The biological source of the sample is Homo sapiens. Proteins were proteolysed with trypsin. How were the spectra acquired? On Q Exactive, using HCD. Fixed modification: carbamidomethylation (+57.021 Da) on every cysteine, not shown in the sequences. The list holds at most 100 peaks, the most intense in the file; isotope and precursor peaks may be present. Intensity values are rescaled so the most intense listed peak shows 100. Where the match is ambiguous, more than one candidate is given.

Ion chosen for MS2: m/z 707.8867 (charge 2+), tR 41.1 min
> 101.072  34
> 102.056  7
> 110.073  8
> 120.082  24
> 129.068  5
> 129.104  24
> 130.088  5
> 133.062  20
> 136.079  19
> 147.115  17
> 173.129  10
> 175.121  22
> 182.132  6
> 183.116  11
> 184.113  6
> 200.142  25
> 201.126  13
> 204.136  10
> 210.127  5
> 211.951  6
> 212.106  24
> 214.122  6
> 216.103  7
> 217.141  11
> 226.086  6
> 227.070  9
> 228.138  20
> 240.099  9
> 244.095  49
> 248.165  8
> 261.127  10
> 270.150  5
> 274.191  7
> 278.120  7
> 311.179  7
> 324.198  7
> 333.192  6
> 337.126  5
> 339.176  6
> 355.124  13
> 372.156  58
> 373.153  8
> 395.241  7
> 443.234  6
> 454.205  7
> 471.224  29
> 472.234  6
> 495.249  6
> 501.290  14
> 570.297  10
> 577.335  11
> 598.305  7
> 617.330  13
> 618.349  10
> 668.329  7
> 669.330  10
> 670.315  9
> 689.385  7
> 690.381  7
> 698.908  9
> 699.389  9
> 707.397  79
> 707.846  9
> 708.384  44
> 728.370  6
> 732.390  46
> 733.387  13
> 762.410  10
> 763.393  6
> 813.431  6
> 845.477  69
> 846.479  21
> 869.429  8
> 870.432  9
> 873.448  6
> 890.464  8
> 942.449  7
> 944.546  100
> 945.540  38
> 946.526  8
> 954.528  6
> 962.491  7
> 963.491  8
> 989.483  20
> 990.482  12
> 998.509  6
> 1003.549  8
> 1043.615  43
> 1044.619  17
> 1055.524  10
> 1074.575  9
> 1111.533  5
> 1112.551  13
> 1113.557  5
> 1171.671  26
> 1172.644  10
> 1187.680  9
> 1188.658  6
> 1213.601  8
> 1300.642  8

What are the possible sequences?
#1 DQQVVINCAIVR (confidence 0.99)

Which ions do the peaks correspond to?
- 101.072: Q immonium
- 175.121: y1
- 216.103: a2
- 226.086: b2-H2O
- 227.070: b2-NH3
- 244.095: b2
- 274.191: y2
- 372.156: b3
- 471.224: b4
- 570.297: b5
- 618.349: y5
- 732.390: y6
- 733.387: y6 13C
- 845.477: y7
- 846.479: y7 13C
- 944.546: y8
- 1043.615: y9
- 1044.619: y9 13C
- 1171.671: y10

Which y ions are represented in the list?
y1, y2, y5, y6, y7, y8, y9 and y10.

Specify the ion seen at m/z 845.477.
The ion at m/z 845.477 is y7, corresponding to the last 7 residues (INCAIVR), charge 1+.